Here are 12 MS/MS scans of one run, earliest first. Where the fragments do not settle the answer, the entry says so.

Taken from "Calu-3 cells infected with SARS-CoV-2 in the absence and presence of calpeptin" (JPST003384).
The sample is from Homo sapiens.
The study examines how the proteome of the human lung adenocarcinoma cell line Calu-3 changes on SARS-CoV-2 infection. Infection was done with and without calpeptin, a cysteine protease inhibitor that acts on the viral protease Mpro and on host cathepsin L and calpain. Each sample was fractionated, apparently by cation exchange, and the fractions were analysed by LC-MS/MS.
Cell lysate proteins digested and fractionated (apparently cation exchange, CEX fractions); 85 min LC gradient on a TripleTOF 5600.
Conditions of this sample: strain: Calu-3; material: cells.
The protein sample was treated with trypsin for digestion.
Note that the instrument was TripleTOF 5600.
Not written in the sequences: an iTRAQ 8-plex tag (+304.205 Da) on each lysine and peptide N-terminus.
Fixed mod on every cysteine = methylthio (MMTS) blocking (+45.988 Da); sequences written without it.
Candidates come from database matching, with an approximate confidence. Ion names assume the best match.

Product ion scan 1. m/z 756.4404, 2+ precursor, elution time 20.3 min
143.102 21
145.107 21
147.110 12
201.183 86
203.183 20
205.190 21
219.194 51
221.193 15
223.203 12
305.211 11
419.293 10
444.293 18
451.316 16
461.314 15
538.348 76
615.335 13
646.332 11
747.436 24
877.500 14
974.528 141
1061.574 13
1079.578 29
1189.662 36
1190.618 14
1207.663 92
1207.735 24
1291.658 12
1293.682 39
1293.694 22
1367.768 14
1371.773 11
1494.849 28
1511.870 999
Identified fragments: y1+ +K at 451.316, y2+ +S at 538.348, b1+ +R at 461.314, b7+ at 974.528, p-H2O++ at 747.436, p+ at 1511.870, whole tag at 305.211
Possible peptides:
* RGNVAGDSK	90%

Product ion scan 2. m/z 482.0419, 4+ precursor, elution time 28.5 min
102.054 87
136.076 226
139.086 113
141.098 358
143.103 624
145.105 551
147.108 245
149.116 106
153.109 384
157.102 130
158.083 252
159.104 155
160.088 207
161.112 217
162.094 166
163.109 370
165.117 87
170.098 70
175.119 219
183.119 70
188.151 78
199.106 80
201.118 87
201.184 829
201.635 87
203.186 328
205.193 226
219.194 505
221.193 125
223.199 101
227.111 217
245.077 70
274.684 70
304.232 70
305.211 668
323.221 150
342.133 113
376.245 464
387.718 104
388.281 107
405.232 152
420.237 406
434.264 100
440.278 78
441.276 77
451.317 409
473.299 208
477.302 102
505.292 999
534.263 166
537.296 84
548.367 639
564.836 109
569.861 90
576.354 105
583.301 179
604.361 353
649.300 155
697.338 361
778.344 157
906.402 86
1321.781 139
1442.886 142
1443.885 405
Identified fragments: y1+ +K at 451.317, y2+ +P at 548.367, y2++ at 274.684, y6+ at 1321.781, y6+++ at 441.276, b1+ +A at 376.245, b2+ +E at 505.292, b3+ +V at 604.361, a2+ at 477.302, Imm-E at 102.054, whole tag at 305.211
Possible peptides:
* AEVPEDKPK	99%

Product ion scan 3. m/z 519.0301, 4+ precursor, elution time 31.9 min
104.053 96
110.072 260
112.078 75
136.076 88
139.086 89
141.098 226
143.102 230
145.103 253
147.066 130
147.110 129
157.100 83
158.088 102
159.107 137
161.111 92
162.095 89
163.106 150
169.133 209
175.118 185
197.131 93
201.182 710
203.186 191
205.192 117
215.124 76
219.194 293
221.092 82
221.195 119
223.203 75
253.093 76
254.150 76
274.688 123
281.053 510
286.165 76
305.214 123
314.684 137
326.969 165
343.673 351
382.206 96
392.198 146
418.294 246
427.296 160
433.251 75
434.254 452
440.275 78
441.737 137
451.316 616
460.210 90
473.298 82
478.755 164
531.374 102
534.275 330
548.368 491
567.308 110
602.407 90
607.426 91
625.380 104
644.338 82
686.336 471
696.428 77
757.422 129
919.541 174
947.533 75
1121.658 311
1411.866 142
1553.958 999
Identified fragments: y1+ +K at 451.316, y2+ +P at 548.368, y2++ at 274.688, b1+ +E at 434.254, b2++ +H at 286.165, b3+ +D at 686.336, b3++ at 343.673, b4++ +P at 392.198, b5++ +V at 441.737, b7++ +GQ at 534.275, int(PVG) at 254.150, int(PVGQ) at 382.206, Imm-M at 104.053, Imm-H at 110.072, whole tag at 305.214
Possible peptides:
* EHDPVGQMVNNPK	99%

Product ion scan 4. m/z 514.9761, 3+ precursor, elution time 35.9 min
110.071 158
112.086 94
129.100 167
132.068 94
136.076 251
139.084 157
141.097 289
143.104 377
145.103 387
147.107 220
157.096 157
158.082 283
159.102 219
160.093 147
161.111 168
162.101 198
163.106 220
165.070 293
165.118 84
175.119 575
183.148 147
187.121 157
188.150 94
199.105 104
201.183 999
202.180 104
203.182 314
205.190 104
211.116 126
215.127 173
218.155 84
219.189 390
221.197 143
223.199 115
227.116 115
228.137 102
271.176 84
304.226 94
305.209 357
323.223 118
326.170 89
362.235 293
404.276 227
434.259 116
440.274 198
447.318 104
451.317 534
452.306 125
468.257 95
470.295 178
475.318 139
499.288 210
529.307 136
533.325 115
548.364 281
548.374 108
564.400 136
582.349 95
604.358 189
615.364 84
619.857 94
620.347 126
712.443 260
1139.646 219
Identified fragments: y1+ +R at 175.119, y6+ at 712.443, y8++ +AR at 470.295, b1+ +G at 362.235, b2+ +L at 475.318, b3+ +E at 604.358, b7++ at 529.307, y2-NH3+ at 271.176, y10-H2O++ at 582.349, b8-NH3+ at 1139.646, b9-NH3++ at 619.857, a2+ at 447.318, Imm-R-NH3 at 112.086
Possible peptides:
* GLEARPEVVLR	90%

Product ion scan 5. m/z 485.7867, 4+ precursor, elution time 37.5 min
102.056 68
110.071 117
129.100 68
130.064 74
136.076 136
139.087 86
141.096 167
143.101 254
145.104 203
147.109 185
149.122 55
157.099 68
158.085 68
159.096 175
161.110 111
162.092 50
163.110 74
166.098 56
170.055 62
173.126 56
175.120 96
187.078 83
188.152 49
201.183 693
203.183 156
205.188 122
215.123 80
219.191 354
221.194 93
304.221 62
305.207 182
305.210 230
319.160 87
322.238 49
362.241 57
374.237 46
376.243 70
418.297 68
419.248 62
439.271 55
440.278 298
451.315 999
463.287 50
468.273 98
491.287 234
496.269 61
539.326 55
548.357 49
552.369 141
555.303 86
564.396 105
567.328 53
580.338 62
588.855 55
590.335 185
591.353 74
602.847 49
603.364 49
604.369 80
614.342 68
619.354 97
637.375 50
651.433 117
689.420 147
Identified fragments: y1+ +K at 451.315, y3+ +GE at 637.375, b1+ +I at 418.297, b8++ at 602.847, Imm-E at 102.056, whole tag at 305.210
Possible peptides:
* ISDDRLTVVGEK	65%

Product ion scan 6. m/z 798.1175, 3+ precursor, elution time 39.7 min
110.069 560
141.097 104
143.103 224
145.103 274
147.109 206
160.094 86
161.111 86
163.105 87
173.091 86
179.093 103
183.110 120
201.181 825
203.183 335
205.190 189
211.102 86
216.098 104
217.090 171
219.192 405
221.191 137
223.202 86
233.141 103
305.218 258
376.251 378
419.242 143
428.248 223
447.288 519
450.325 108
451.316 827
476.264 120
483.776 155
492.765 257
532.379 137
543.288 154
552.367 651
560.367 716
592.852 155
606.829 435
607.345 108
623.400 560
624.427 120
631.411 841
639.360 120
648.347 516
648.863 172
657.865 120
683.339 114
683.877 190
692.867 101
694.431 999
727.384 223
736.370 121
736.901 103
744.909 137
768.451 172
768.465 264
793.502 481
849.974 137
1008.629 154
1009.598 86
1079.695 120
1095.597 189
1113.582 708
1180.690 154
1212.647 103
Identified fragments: y1+ +K at 451.316, y2+ +T at 552.367, y3+ +A at 623.400, y4+ +A at 694.431, y5+ +V at 793.502, y9+ at 1180.690, b1+ +A at 376.251, b2+ +A at 447.288, b3+ +L at 560.367, b4+ +A at 631.411, b5+ +H at 768.465, b6++ +S at 428.248, b7++ +E at 492.765, b8+ +E at 1113.582, b9+ +V at 1212.647, b9++ at 606.829, b11++ +TA at 692.867, b6-H2O++ at 419.242, b7-H2O++ at 483.776, b10-H2O++ at 648.347, b11-H2O++ at 683.877, b12-H2O++ at 727.384, a3+ at 532.379, int(TA) at 173.091, int(SQ) at 216.098, Imm-H at 110.069
Possible peptides:
* AALAHSEEVTASQVAATK	99%

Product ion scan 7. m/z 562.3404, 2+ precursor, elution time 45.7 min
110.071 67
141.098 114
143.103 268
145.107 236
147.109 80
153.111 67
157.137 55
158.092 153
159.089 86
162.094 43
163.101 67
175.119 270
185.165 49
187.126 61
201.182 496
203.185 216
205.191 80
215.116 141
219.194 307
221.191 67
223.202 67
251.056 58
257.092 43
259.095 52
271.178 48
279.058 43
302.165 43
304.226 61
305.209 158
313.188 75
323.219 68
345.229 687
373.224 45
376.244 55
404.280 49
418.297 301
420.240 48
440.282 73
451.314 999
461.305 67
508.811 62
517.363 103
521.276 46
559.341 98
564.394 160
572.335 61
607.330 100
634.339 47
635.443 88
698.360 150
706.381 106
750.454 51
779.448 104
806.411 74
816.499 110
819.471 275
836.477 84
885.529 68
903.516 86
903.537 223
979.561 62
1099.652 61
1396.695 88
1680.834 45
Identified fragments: y1+ +R at 175.119, y3+ +GL at 345.229, y5+ +FD at 607.330, y6+ +V at 706.381, b1+ +L at 418.297, b2+ +V at 517.363, b4+ +FD at 779.448, b5+ +G at 836.477, y1-NH3+ at 158.092, y2-NH3+ at 271.178, whole tag at 305.209
Possible peptides:
* LVFDGLR	98%

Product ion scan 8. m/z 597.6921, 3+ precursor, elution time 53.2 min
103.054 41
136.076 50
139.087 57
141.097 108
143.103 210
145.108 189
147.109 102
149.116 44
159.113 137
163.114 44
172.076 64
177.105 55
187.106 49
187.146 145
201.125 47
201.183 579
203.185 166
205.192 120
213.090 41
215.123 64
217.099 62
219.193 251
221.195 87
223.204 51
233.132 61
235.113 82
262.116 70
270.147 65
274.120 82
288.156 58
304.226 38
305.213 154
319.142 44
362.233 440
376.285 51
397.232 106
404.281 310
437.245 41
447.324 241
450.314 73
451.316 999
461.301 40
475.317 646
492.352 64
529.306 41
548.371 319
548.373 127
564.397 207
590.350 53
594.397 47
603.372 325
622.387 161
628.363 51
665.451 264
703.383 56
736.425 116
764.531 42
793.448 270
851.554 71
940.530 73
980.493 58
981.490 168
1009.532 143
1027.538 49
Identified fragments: y1+ +K at 451.316, y2+ +L at 564.397, y3+ +T at 665.451, y4+ +V at 764.531, y5+ +S at 851.554, b1+ +G at 362.233, b2+ +I at 475.317, b3+ +F at 622.387, b4+ +N at 736.425, b5+ +G at 793.448, b6+ +F at 940.530, b7+ +S at 1027.538, b7-H2O+ at 1009.532, a2+ at 447.324, a3+ at 594.397, int(SV-CO) at 159.113, int(SV) at 187.106, int(VT) at 201.125, int(FN) at 262.116, int(SVT) at 288.156, int(FNG) at 319.142, whole tag at 305.213
Possible peptides:
* GIFNGFSVTLK	99%

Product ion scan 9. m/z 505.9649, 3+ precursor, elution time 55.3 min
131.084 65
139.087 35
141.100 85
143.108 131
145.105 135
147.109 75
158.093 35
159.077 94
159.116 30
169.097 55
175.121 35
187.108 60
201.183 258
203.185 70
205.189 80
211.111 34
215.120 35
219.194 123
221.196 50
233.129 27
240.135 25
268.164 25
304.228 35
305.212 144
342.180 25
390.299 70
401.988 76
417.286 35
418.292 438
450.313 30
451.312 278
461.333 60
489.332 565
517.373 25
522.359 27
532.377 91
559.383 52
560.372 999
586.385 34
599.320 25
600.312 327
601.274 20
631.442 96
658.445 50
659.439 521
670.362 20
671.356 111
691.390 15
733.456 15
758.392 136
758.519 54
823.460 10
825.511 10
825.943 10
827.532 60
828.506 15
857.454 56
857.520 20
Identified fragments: y1+ +K at 451.312, y2+ +C at 600.312, y3+ +A at 671.356, y4+ +S at 758.392, y5+ +V at 857.454, b1+ +L at 418.292, b2+ +A at 489.332, b3+ +A at 560.372, b4+ +V at 659.439, b5+ +V at 758.519, b6-H2O+ at 827.532, a1+ at 390.299, a2+ at 461.333, a3+ at 532.377, a4+ at 631.442, int(SA) at 159.077, int(VS-H2O) at 169.097, int(VS) at 187.108, whole tag at 305.212
Possible peptides:
* LAAVVSACK	99%

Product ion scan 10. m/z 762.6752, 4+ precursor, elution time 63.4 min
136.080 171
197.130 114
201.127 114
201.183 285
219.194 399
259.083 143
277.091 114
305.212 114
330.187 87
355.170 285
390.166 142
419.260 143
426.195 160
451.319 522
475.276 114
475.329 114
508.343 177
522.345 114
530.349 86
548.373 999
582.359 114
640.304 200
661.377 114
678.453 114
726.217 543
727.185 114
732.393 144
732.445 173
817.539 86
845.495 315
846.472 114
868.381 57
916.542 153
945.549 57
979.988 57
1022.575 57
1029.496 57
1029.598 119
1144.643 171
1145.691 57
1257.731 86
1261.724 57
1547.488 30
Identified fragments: y1+ +K at 451.319, y2+ +P at 548.373, b1+ +N at 419.260, b3+ +LE at 661.377, b5+ +AL at 845.495, b6+ +A at 916.542, b8+ +LD at 1144.643, b9+ +L at 1257.731, int(LM[Oxidation]E) at 390.166, int(PEQA) at 426.195, whole tag at 305.212
Possible peptides:
* NLEALALDLM[Oxidation]EPEQAVDLTLPK	90%

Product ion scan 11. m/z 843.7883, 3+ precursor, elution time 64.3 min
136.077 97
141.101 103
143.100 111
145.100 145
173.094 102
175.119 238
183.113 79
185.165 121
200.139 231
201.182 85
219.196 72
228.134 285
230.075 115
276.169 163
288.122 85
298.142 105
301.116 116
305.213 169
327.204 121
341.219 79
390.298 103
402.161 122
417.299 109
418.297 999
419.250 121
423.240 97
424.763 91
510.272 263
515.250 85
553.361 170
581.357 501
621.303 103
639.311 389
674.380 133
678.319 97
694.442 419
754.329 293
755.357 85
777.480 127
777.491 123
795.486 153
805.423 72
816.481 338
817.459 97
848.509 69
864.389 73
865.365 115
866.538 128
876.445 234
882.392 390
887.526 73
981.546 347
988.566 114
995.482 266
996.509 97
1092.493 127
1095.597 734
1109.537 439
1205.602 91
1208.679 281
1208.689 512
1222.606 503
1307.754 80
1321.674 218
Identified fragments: y1+ +R at 175.119, y2+ +T at 276.169, y3+ +F at 423.240, y4+ +S at 510.272, y5+ +E at 639.311, y6+ +D at 754.329, y7+ +Q at 882.392, y8+ +L at 995.482, y9+ +N at 1109.537, y10+ +L at 1222.606, y11+ +V at 1321.674, b1+ +I at 418.297, b2+ +Y at 581.357, b3+ +L at 694.442, b4+ +T at 795.486, b5+ +A at 866.538, b6+ +D at 981.546, b7+ +N at 1095.597, b8+ +L at 1208.679, b9+ +V at 1307.754, y5-H2O+ at 621.303, y7-H2O+ at 864.389, y7-NH3+ at 865.365, y9-NH3+ at 1092.493, y10-NH3+ at 1205.602, b4-H2O+ at 777.480, b5-H2O+ at 848.509, a1+ at 390.298, a2+ at 553.361, int(TA) at 173.094, int(NL-CO) at 200.139, int(NL) at 228.134, int(DN) at 230.075, int(ADN) at 301.116, int(NLV) at 327.204, int(LNL) at 341.219, int(TADN) at 402.161, Imm-Y at 136.077, whole tag at 305.213
Possible peptides:
* IYLTADNLVLNLQDESFTR	99%

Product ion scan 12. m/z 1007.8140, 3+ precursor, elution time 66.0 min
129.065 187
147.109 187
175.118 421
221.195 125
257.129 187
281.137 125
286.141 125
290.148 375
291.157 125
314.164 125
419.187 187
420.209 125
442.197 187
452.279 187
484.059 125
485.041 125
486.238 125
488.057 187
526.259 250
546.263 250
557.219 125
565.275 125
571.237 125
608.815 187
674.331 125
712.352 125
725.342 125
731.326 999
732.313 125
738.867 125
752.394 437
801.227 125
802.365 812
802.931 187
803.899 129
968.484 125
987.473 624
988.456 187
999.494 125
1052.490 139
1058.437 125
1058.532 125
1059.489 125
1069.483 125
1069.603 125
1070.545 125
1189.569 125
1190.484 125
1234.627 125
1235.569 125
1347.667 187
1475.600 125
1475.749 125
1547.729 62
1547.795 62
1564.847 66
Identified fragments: y1+ +R at 175.118, y2+ +D at 290.148, y3+ +E at 419.187, y6+ +PSQ at 731.326, y7+ +A at 802.365, b1+ +F at 452.279, b4+ +GQD at 752.394, b8+ at 1234.627, b9+ +L at 1347.667, b11+ +EA at 1547.795, b6-H2O+ at 968.484, int(GVE) at 286.141, int(PSQED) at 557.219
Possible peptides:
* FGQDFSTFLEAGVEMAGQAPSQEDR	90%